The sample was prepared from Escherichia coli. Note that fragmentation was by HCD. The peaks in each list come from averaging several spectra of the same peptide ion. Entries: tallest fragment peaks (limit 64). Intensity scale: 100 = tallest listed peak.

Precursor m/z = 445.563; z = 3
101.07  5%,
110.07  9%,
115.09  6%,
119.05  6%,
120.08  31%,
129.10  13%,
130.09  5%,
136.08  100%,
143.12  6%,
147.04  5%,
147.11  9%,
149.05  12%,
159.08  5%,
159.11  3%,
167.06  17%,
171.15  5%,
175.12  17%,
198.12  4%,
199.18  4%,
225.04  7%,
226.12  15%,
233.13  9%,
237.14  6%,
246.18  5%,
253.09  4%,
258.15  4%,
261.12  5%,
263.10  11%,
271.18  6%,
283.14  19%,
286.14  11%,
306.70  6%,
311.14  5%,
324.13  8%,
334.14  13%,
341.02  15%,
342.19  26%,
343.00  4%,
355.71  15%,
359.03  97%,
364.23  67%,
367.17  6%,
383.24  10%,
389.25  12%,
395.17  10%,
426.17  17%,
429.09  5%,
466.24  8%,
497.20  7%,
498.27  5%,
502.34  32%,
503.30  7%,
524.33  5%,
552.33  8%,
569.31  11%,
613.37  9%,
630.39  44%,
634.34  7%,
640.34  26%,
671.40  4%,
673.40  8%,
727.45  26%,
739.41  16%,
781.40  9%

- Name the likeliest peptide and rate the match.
  1. YFDAVVAADHVK (0.99)

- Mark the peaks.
  136.08 → immonium Y
120.08 → immonium F
342.19 → y10 3+
640.34 → y6
283.14 → a2
426.17 → b3
739.41 → y7
129.10 → y1-H2O
334.14 → int FDA
569.31 → y5
286.14 → int DAV
395.17 → int AADH
383.24 → y3
110.07 → immonium H
147.11 → y1
324.13 → int ADH
497.20 → b4
498.27 → y4
130.09 → y1-NH3
311.14 → b2
246.18 → y2